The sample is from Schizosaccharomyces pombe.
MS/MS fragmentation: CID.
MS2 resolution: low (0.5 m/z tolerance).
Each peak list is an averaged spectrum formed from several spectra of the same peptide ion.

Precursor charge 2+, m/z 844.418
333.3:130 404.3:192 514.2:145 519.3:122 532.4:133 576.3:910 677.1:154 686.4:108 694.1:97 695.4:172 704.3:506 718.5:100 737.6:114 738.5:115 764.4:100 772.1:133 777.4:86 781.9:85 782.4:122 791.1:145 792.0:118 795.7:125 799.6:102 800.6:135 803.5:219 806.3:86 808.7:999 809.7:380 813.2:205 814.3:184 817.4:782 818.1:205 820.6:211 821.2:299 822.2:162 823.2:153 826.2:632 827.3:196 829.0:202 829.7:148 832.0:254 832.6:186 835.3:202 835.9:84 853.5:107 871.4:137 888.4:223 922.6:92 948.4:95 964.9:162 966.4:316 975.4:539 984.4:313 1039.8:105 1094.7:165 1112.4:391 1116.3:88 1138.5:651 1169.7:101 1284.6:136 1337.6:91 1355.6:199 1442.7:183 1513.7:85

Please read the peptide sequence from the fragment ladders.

The precursor sits at m/z 844.418 with charge 2+, so the neutral mass is 1686.821 Da.

y series | from C-terminus | start H2O + H+ (19.018):
y? 404.3: +385.3 = unidentified residues
y? 519.3: +115.0 = D
y? 576.3: +57.0 = G
y? 704.3: +128.0 = K/Q
y? 817.4: +113.1 = L/I
y? 888.4: +71.0 = A
y? 975.4: +87.0 = S
y? 1138.5: +163.1 = Y
Last y -> MH+ (whole peptide): 549.3 = unidentified residues

b ions, from the N-terminus, starting at a proton (1.007):
b? 871.4: +870.4 = unidentified residues
b? 984.4: +113.0 = L/I
b? 1112.4: +128.0 = K/Q
b? 1284.6: +172.2 = a gap consistent with A + T, or D + G
b? 1355.6: +71.0 = A
b? 1442.7: +87.1 = S
b? 1513.7: +71.0 = A
The whole peptide (MH+ - H2O) lies 156.1 above the last b ion, matching R

These singly charged ions give only part of the sequence: [gap 549.3]YSAL(K/Q)GDASAR. L is written for L/I.

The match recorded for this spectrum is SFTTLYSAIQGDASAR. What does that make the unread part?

Gap 549.3 -> SFTTL (549.280)
Total: 1686.821 Da calculated, 1686.821 Da from the precursor.

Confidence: 99%
Interpreted peaks: {"y4": 404.3, "y5": 519.3, "y6": 576.3, "y13++": 677.1, "y7": 704.3, "b7-H2O": 782.4, "y8": 817.4, "precursor-H2O++": 835.3, "b8": 871.4, "y9": 888.4, "b9-H2O": 966.4, "y10": 975.4, "b9": 984.4, "b10": 1112.4, "y11": 1138.5, "b12": 1284.6, "b13-H2O": 1337.6, "b13": 1355.6, "b14": 1442.7, "b15": 1513.7}